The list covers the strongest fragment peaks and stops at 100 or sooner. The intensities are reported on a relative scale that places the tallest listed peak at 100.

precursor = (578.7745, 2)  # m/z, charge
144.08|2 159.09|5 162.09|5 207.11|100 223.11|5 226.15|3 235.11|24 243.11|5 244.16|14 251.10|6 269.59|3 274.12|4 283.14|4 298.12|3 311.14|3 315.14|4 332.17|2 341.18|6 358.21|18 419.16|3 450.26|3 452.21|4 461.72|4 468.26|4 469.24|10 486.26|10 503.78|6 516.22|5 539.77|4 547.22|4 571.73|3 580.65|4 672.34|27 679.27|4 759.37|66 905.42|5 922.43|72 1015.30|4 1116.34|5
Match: SFYSWQNPK (confidence 99%)
Mods: none; Elemental formula: C55H73N13O15; Share of listed intensity explained: 85%; Cleavages seen: 6 of 8; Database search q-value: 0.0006; Neutral mass: 1155.534 Da; Residues whose order the peaks leave open: S1-F2, P8-K9
Labelled peaks: 244.16 = y2, 358.21 = y3, 486.26 = y4, 672.34 = y5, 759.37 = y6, 922.43 = y7, 461.72 = y7 2+, 235.11 = b2, 226.15 = y2-H2O, 341.18 = y3-NH3, 468.26 = y4-H2O, 469.24 = y4-NH3, 207.11 = a2, 223.11 = internal YS-CO, 243.11 = internal QN, 251.10 = internal YS, 274.12 = internal SW, 283.14 = internal FY-CO, 311.14 = internal FY, 315.14 = internal WQ, 159.09 = imm W

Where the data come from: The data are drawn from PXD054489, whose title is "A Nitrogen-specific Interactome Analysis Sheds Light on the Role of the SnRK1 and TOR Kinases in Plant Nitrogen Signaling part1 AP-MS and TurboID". The biological material was derived from Arabidopsis thaliana. Sample details: strain: PSB-D cell culture; material: cell suspension culture cells. Cleaved with trypsin. The instrument used was Q Exactive.